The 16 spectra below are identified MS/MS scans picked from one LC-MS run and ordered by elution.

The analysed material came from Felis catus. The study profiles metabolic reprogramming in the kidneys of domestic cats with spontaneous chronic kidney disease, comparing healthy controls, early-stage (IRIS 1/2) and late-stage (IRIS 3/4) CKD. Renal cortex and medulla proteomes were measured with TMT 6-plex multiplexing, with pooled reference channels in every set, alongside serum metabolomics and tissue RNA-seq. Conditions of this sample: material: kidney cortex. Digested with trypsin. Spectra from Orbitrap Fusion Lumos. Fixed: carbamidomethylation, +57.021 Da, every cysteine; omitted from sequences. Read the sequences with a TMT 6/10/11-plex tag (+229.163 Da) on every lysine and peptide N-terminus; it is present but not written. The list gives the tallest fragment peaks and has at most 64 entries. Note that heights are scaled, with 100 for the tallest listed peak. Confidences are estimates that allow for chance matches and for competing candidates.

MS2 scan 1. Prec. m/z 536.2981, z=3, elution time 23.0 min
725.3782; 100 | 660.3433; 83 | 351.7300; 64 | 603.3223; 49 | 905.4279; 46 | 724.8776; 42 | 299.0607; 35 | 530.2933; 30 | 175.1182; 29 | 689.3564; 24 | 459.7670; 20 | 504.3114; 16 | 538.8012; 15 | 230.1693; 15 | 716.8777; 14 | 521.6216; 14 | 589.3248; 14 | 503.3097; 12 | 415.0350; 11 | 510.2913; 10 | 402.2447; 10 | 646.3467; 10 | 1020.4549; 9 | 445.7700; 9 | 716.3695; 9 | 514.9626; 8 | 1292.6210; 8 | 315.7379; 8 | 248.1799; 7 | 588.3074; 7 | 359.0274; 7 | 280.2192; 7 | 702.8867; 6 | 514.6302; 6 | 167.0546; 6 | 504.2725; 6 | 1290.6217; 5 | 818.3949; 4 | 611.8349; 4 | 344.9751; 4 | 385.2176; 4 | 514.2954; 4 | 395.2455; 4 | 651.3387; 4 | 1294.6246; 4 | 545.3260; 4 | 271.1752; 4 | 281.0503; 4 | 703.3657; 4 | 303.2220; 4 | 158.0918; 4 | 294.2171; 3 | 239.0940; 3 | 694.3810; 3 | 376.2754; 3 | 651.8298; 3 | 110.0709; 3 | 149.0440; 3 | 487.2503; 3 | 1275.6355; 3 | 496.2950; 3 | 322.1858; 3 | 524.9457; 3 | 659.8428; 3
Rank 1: KDSETGENIR [confident]
Identified fragments: 158.0918 y1-NH3; 175.1182 y1; 230.1693 tag ion; 271.1752 y2-NH3; 294.2171 b1++; 351.7300 b2++; 385.2176 y3-NH3; 395.2455 b3++; 402.2447 y3; 459.7670 b4++; 510.2913 b5++; 530.2933 prec-H2O+++; 538.8012 b6++; 588.3074 y5; 603.3223 b7++; 651.3387 b8-H2O++; 651.8298 b8-NH3++; 660.3433 b8++; 689.3564 y6; 818.3949 y7; 905.4279 y8; 1020.4549 y9

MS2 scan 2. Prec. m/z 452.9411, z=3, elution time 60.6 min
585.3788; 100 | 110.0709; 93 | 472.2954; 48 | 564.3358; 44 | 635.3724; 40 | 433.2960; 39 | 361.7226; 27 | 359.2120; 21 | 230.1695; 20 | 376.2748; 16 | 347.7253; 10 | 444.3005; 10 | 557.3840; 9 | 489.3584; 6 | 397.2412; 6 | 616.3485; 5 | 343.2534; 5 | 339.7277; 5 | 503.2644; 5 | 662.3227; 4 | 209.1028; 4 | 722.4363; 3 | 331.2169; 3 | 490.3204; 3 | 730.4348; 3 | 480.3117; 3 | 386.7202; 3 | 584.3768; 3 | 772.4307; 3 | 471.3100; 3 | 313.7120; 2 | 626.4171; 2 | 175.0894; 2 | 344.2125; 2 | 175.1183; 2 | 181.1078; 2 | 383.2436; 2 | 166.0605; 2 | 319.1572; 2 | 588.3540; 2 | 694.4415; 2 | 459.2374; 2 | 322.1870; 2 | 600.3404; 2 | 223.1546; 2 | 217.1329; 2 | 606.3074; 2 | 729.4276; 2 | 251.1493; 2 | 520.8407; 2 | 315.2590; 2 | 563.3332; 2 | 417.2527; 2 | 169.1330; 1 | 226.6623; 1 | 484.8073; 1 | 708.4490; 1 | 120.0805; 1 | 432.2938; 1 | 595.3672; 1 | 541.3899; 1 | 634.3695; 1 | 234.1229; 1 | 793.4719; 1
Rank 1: EILHAMGK [confident]
Identified fragments: 110.0709 imm. H; 181.1078 internal-HA-CO; 209.1028 internal-HA; 223.1546 internal-LH-CO; 230.1695 tag ion; 251.1493 internal-LH; 322.1870 internal-LHA; 331.2169 a1; 359.2120 b1; 361.7226 b4++; 376.2748 y1; 386.7202 y5++; 397.2412 b5++; 433.2960 y2; 444.3005 a2; 472.2954 b2; 557.3840 a3; 564.3358 y3; 585.3788 b3; 635.3724 y4; 694.4415 a4; 722.4363 b4; 772.4307 y5; 793.4719 b5

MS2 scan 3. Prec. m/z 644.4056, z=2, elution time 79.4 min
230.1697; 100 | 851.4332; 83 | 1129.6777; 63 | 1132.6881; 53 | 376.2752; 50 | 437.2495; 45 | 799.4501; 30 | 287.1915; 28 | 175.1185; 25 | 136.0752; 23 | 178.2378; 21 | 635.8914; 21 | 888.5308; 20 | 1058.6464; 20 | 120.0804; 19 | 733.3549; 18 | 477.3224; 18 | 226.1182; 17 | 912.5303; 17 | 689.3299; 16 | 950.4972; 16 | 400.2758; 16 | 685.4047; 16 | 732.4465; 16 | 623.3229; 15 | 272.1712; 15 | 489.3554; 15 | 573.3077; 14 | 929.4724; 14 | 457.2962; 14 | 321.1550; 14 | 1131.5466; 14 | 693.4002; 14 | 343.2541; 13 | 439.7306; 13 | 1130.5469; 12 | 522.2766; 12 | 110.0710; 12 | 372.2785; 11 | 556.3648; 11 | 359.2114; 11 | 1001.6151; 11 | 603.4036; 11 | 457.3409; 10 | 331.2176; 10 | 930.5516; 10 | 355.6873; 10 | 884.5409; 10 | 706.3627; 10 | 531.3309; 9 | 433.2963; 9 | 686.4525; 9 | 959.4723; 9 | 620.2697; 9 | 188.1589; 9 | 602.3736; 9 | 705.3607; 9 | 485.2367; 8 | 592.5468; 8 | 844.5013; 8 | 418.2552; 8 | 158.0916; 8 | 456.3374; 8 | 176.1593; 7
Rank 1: GLGVENLK [confident]
Identified fragments: 230.1697 tag ion; 287.1915 b1; 372.2785 a2; 376.2752 y1; 400.2758 b2; 457.2962 b3; 489.3554 y2; 556.3648 b4; 603.4036 y3; 635.8914 prec-NH3++; 685.4047 b5; 732.4465 y4; 799.4501 b6; 884.5409 a7; 888.5308 y6; 912.5303 b7; 1001.6151 y7

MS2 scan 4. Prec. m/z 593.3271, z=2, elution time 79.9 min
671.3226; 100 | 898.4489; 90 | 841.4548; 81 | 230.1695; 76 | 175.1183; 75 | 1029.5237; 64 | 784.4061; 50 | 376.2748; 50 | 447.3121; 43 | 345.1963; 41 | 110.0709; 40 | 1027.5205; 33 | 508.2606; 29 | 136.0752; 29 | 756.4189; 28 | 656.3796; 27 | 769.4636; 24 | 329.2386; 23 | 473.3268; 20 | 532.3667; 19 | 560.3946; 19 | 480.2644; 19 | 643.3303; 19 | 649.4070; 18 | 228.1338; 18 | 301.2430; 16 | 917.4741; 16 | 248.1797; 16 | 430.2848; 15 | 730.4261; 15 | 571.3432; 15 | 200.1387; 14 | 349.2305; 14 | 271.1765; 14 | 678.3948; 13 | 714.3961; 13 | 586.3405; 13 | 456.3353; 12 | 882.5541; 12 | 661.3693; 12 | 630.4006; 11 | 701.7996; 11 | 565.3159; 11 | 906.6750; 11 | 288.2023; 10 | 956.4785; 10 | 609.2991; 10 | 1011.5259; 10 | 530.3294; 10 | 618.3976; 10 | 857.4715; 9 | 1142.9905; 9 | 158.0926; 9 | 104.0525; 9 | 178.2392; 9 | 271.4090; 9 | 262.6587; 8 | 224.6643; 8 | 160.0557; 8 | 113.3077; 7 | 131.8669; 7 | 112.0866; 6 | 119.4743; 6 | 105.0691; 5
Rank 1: DYYINIR [confident]
Identified fragments: 112.0866 imm. R-NH3; 136.0752 imm. Y; 158.0926 y1-NH3; 175.1183 y1; 200.1387 internal-IN-CO; 228.1338 internal-IN; 230.1695 tag ion; 271.1765 y2-NH3; 288.2023 y2; 345.1963 b1; 480.2644 a2; 508.2606 b2; 643.3303 a3; 661.3693 y5-NH3; 671.3226 b3; 678.3948 y5; 784.4061 b4; 841.4548 y6; 898.4489 b5; 1011.5259 b6

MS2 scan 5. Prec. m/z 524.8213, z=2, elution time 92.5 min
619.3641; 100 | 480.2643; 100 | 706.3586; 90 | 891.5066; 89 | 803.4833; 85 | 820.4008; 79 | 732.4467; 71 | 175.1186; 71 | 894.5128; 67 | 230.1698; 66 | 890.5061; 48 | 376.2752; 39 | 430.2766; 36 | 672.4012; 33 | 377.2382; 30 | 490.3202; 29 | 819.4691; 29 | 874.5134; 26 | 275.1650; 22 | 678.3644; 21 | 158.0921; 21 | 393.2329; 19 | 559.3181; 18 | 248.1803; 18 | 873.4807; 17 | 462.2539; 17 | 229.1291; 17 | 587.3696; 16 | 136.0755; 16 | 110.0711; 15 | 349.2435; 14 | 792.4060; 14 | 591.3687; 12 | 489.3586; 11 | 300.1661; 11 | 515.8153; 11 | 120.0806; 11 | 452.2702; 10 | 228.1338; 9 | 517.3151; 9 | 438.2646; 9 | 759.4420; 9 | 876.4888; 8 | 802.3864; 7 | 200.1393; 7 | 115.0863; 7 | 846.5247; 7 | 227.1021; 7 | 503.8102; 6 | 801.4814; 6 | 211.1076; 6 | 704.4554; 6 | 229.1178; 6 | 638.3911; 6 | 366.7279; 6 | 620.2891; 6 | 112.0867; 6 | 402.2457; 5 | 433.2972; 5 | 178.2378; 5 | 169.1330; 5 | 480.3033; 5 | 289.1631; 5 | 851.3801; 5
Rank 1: FIEIAAR [confident]
Identified fragments: 112.0867 imm. R-NH3; 120.0806 imm. F; 158.0921 y1-NH3; 175.1186 y1; 229.1291 y2-NH3; 230.1698 tag ion; 300.1661 y3-NH3; 349.2435 a1; 377.2382 b1; 430.2766 y4; 490.3202 b2; 515.8153 prec-H2O++; 559.3181 y5; 591.3687 a3; 619.3641 b3; 672.4012 y6; 704.4554 a4; 732.4467 b4; 803.4833 b5; 846.5247 a6; 874.5134 b6

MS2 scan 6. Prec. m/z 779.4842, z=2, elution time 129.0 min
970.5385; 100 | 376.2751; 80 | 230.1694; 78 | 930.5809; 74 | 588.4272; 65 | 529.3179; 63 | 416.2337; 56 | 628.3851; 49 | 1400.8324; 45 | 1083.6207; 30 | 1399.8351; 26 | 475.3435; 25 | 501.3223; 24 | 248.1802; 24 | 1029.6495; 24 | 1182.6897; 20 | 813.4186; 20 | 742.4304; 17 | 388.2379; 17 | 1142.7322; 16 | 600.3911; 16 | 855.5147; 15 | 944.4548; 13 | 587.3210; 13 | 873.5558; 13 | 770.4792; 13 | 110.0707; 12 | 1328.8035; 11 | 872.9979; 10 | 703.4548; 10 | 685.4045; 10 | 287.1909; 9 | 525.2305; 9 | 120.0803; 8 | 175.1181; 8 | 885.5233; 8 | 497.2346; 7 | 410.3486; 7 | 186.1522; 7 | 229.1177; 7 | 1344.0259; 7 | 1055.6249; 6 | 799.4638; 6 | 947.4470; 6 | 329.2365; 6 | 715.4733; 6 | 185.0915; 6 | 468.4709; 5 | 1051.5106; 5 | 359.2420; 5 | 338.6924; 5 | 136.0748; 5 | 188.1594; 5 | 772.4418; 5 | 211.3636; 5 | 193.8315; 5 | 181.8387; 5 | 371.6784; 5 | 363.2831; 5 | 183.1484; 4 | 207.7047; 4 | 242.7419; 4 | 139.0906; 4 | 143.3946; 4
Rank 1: GELVGGLDIVK [confident]
Identified fragments: 229.1177 internal-LD; 230.1694 tag ion; 287.1909 b1; 376.2751 y1; 388.2379 a2; 416.2337 b2; 475.3435 y2; 501.3223 a3; 529.3179 b3; 588.4272 y3; 600.3911 a4; 628.3851 b4; 685.4045 b5; 703.4548 y4; 742.4304 b6; 770.4792 prec-H2O++; 855.5147 b7; 873.5558 y6; 930.5809 y7; 970.5385 b8; 1029.6495 y8; 1055.6249 a9; 1083.6207 b9; 1142.7322 y9; 1182.6897 b10

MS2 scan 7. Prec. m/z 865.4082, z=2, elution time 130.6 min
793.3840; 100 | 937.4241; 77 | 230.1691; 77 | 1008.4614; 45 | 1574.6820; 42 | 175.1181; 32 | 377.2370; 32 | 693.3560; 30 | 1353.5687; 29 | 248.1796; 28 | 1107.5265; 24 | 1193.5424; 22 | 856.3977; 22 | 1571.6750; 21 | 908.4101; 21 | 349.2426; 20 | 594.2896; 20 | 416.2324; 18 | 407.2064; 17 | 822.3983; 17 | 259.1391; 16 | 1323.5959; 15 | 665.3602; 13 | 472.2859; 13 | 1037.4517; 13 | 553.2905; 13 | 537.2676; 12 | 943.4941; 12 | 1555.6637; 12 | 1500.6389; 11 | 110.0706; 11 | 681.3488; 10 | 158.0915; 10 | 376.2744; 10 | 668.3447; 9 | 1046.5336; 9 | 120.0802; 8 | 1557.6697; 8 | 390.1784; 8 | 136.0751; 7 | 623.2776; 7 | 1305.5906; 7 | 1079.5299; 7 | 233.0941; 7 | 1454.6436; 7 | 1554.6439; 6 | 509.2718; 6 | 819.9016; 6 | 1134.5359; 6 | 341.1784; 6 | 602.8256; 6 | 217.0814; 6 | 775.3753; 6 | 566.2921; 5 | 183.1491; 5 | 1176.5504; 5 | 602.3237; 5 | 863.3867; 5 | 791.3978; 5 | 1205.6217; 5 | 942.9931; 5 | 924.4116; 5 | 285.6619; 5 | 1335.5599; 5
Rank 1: FCGVEDAVSEMTR [confident]
Identified fragments: 120.0802 imm. F; 158.0915 y1-NH3; 175.1181 y1; 217.0814 internal-SE; 230.1691 tag ion; 233.0941 internal-MT; 259.1391 y2-NH3; 349.2426 a1; 377.2370 b1; 390.1784 y3-NH3; 407.2064 y3; 509.2718 a2; 537.2676 b2; 566.2921 a3; 594.2896 b3; 623.2776 y5; 665.3602 a4; 693.3560 b4; 775.3753 y7-H2O; 793.3840 y7; 822.3983 b5; 856.3977 prec-H2O++; 908.4101 y8; 937.4241 b6; 1008.4614 b7; 1037.4517 y9; 1079.5299 a8; 1107.5265 b8; 1176.5504 b9-H2O; 1193.5424 y11; 1305.5906 b10-H2O; 1323.5959 b10; 1335.5599 y12-H2O; 1353.5687 y12; 1454.6436 b11

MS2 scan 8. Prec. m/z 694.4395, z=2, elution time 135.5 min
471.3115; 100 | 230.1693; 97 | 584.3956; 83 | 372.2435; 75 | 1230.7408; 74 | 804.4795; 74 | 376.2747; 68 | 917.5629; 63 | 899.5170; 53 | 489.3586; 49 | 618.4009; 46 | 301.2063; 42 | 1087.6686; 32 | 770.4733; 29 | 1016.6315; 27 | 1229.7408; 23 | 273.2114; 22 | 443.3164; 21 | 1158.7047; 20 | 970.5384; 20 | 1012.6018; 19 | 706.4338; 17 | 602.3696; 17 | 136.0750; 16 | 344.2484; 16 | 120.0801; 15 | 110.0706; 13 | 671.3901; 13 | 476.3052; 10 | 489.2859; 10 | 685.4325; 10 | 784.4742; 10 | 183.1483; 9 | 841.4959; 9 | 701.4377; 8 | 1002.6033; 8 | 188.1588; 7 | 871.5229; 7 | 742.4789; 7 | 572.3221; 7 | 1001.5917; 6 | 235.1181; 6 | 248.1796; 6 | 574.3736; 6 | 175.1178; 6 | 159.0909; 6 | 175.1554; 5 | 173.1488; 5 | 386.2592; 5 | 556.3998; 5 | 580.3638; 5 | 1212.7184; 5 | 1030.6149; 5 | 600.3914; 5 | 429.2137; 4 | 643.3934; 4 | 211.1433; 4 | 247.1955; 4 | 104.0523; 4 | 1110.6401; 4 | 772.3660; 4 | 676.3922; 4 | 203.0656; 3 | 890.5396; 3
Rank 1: AAVLWELK [confident]
Identified fragments: 159.0909 imm. W; 230.1693 tag ion; 273.2114 a1; 301.2063 b1; 344.2484 a2; 372.2435 b2; 376.2747 y1; 429.2137 internal-LWE; 443.3164 a3; 471.3115 b3; 489.3586 y2; 556.3998 a4; 584.3956 b4; 600.3914 y3-H2O; 618.4009 y3; 685.4325 prec-H2O++; 742.4789 a5; 770.4733 b5; 804.4795 y4; 871.5229 a6; 899.5170 b6; 917.5629 y5; 1012.6018 b7; 1016.6315 y6; 1087.6686 y7

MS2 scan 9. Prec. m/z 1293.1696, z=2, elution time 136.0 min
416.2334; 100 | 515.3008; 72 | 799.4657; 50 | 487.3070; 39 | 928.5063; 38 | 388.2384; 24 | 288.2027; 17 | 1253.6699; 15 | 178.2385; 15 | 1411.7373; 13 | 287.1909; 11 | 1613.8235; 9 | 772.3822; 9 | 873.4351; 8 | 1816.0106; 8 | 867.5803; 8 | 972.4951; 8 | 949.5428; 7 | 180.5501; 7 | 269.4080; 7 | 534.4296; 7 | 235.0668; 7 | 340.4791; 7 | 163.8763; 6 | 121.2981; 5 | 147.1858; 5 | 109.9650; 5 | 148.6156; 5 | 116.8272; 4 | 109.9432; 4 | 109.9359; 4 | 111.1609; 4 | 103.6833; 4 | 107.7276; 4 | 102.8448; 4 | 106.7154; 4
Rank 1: GEVPCTVTTASPLDEPTLAELR [confident]
Identified fragments: 287.1909 b1; 288.2027 y2; 388.2384 a2; 416.2334 b2; 487.3070 a3; 515.3008 b3; 772.3822 b5; 799.4657 y7; 873.4351 b6; 928.5063 y8; 972.4951 b7; 1253.6699 y11; 1411.7373 y13; 1613.8235 y15

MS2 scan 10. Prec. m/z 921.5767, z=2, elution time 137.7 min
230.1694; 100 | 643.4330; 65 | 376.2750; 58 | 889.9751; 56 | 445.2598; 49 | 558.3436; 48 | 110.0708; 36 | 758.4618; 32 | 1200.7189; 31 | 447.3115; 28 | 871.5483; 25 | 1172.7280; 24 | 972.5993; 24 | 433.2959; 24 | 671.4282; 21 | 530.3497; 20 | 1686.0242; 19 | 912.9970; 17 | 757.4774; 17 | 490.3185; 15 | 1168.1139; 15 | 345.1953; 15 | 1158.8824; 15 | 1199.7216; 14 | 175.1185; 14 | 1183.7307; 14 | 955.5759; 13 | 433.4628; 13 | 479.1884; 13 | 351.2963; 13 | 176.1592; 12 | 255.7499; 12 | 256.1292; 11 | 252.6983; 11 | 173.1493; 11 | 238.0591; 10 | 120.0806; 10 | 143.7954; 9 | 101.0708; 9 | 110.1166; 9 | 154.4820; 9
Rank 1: SQIISLTLNPVAK [confident]
Identified fragments: 101.0708 imm. Q; 230.1694 tag ion; 376.2750 y1; 445.2598 b2; 447.3115 y2; 530.3497 a3; 558.3436 b3; 643.4330 y4; 671.4282 b4; 757.4774 y5; 758.4618 b5; 871.5483 b6; 955.5759 b7-NH3; 972.5993 b7; 1199.7216 b9

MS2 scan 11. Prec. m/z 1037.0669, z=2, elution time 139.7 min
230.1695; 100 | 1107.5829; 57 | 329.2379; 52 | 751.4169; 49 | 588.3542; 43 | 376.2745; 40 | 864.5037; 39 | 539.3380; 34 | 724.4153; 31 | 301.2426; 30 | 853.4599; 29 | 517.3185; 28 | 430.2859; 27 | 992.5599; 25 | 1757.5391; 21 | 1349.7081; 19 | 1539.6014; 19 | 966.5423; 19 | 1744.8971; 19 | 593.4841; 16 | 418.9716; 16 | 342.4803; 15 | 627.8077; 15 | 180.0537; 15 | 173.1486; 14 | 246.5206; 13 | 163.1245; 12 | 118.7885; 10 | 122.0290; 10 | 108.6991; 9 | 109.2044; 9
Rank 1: VTSAYLQDIENAYK [confident]
Identified fragments: 230.1695 tag ion; 301.2426 a1; 329.2379 b1; 376.2745 y1; 430.2859 b2; 517.3185 b3; 539.3380 y2; 588.3542 b4; 724.4153 y4; 751.4169 b5; 853.4599 y5; 864.5037 b6; 966.5423 y6; 992.5599 b7; 1107.5829 b8; 1349.7081 b10; 1744.8971 y13

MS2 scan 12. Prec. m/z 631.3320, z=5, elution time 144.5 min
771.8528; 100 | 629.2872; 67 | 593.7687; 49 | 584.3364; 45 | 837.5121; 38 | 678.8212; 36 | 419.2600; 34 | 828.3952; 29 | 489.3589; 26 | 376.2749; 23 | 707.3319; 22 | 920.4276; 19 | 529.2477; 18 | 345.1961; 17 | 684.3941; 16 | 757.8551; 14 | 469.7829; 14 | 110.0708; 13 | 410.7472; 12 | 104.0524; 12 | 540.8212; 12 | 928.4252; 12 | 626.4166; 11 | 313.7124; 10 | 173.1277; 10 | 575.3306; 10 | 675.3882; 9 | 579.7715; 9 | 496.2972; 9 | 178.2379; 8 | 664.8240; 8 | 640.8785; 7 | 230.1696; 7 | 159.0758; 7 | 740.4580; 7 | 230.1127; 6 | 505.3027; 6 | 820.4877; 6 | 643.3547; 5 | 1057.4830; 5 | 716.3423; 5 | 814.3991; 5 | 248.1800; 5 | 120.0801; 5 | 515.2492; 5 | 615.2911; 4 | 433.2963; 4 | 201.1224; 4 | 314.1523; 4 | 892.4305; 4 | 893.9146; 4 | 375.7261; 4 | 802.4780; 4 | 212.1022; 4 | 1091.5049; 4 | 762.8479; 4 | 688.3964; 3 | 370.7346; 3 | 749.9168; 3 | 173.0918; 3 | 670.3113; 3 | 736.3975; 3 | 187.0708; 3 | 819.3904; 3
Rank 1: NGANEGFHEAVGEIMSLSAATPNHLK [probable]
Identified fragments: 104.0524 imm. M; 110.0708 imm. H; 120.0801 imm. F; 159.0758 internal-SA; 173.0918 internal-AT; 173.1277 internal-SL-CO; 187.0708 internal-EG; 201.1224 internal-SL; 212.1022 internal-PN; 230.1127 internal-SAA; 230.1696 tag ion; 313.7124 y3++; 370.7346 y4++; 376.2749 y1; 410.7472 y5-NH3++; 419.2600 y5++; 469.7829 y6++; 489.3589 y2; 496.2972 y7-H2O++; 505.3027 y7++; 540.8212 y8++; 575.3306 y9-H2O++; 584.3364 y9++; 626.4166 y3; 640.8785 y10++; 675.3882 y11-H2O++; 684.3941 y11++; 740.4580 y4; 749.9168 y12++; 762.8479 b13-NH3++; 819.3904 b14-NH3++; 820.4877 y5-NH3; 837.5121 y5; 928.4252 b16-NH3++

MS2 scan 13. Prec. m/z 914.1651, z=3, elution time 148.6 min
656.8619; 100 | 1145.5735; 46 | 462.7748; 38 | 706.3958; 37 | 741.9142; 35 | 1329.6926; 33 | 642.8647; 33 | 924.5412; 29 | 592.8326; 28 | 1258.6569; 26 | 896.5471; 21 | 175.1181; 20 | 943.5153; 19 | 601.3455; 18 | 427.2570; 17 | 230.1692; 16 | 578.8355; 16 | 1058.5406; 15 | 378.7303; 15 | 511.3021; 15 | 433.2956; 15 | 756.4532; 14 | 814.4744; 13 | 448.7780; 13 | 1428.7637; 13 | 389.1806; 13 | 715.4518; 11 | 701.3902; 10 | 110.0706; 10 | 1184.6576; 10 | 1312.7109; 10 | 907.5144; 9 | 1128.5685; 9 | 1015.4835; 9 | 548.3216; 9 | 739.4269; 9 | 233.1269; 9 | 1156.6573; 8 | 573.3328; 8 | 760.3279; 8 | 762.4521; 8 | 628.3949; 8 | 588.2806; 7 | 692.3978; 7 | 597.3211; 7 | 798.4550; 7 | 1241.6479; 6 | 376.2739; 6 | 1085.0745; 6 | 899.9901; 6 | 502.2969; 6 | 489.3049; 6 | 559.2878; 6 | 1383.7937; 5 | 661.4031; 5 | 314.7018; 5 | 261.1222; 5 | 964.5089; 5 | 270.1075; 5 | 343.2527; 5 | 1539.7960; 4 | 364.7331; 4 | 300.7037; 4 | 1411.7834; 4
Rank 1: RLEQPAPYQVALSDELQALVDR [confident]
Identified fragments: 175.1181 y1; 230.1692 tag ion; 233.1269 internal-PY-CO; 261.1222 internal-PY; 314.7018 b3++; 378.7303 b4++; 389.1806 internal-PYQ; 427.2570 b5++; 462.7748 b6++; 502.2969 y4; 511.3021 b7++; 559.2878 internal-PYQVA; 573.3328 y5; 592.8326 b8++; 628.3949 b3; 656.8619 b9++; 701.3902 y6; 706.3958 b10++; 739.4269 b4-NH3; 741.9142 b11++; 756.4532 b4; 798.4550 b12++; 814.4744 y7; 896.5471 a6; 907.5144 b6-NH3; 924.5412 b6; 943.5153 y8; 1058.5406 y9; 1145.5735 y10; 1156.6573 a8; 1184.6576 b8; 1258.6569 y11; 1312.7109 b9; 1329.6926 y12; 1383.7937 a10; 1411.7834 b10; 1428.7637 y13; 1539.7960 y14-NH3

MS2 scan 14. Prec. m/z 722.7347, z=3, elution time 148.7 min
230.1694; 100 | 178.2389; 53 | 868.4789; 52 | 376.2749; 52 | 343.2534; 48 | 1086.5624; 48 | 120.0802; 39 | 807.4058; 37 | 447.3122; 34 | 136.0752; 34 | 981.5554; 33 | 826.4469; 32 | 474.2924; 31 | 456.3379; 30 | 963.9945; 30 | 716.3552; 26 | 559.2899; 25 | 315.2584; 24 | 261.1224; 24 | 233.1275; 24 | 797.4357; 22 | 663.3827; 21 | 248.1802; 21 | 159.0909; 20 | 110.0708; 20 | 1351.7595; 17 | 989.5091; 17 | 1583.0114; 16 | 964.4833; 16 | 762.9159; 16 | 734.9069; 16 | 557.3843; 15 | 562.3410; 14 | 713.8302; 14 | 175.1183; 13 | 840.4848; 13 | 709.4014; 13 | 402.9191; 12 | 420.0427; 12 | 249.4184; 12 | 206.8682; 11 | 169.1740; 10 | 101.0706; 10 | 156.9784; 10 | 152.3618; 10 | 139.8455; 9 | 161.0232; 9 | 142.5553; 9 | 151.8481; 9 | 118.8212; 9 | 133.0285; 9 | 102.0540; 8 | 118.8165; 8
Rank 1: MLPPEALVPYYTDAK [confident]
Identified fragments: 102.0540 imm. E; 136.0752 imm. Y; 230.1694 tag ion; 376.2749 y1; 447.3122 y2; 474.2924 b2; 562.3410 y3; 663.3827 y4; 797.4357 b5; 826.4469 y5; 840.4848 a6; 868.4789 b6; 981.5554 b7; 989.5091 y6; 1086.5624 y7; 1351.7595 y10-H2O

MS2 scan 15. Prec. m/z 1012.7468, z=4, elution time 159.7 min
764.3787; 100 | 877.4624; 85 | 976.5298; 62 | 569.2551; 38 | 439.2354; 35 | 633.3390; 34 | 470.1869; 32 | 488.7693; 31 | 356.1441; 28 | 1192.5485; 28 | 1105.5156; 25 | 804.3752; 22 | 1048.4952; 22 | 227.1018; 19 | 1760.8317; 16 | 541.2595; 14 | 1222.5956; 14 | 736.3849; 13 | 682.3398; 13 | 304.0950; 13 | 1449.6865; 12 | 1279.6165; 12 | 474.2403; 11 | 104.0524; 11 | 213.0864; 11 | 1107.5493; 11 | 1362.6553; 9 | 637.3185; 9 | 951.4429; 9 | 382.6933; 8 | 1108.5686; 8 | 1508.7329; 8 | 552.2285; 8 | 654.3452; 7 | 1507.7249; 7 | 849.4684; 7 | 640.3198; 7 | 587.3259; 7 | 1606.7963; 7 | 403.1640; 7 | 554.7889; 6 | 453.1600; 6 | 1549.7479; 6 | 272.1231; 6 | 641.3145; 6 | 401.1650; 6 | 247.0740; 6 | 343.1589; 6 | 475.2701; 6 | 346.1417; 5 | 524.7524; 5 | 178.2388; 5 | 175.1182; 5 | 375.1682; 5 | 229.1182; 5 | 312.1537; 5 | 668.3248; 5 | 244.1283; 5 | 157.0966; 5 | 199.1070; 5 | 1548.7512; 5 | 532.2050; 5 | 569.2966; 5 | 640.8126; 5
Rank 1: ASSTGMIVMDGVEVPEENVLPDVSGLSGPFGCLNNAR [confident]
Identified fragments: 104.0524 imm. M; 157.0966 internal-GV; 175.1182 y1; 199.1070 internal-PE-CO; 213.0864 internal-PD; 227.1018 internal-PE; 229.1182 internal-VE; 244.1283 internal-VSG; 247.0740 internal-MD; 272.1231 internal-DGV; 304.0950 internal-MDG; 312.1537 internal-PDV; 343.1589 internal-ENV; 346.1417 internal-VMD; 356.1441 internal-PEE; 401.1650 internal-DGVE; 403.1640 internal-VMDG; 470.1869 internal-PEEN; 474.2403 y4; 475.2701 b3; 524.7524 y9++; 569.2551 internal-PEENV; 587.3259 y5; 633.3390 b5; 682.3398 internal-PEENVL; 736.3849 a6; 764.3787 b6; 804.3752 y7; 849.4684 a7; 877.4624 b7; 951.4429 y8; 976.5298 b8; 1048.4952 y9; 1105.5156 y10; 1192.5485 y11; 1222.5956 b10; 1279.6165 b11; 1362.6553 y13; 1449.6865 y14; 1507.7249 b13; 1508.7329 b13 13C; 1548.7512 y15; 1549.7479 y15 13C; 1606.7963 b14; 1760.8317 y17

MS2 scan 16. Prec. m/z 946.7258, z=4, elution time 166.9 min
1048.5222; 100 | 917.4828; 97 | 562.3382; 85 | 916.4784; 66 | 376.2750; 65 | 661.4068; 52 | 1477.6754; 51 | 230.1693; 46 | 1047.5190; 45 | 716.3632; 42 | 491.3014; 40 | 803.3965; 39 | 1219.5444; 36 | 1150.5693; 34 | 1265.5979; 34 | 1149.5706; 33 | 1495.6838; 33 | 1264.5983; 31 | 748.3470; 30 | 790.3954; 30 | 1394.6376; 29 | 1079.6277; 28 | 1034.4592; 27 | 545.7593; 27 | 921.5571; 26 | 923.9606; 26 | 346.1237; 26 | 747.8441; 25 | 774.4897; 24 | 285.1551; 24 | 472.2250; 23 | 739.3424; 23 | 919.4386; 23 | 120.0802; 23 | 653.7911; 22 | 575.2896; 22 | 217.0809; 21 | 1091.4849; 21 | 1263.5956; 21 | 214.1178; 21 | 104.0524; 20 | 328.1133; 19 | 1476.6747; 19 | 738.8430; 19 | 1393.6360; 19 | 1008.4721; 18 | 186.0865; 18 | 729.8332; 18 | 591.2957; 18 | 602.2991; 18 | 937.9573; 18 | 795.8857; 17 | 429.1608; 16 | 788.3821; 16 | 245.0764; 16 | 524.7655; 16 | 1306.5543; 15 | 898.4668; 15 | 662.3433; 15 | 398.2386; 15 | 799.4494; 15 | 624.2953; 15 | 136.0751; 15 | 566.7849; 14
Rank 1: MTEAQEDGQSTSELIGQFGVGFYSAFLVADK [confident]
Identified fragments: 104.0524 imm. M; 120.0802 imm. F; 136.0751 imm. Y; 214.1178 internal-GVG; 230.1693 tag ion; 376.2750 y1; 491.3014 y2; 562.3382 y3; 591.2957 b3; 661.4068 y4; 774.4897 y5; 790.3954 b5; 919.4386 b6; 921.5571 y6; 1034.4592 b7; 1079.6277 y8; 1091.4849 b8; 1219.5444 b9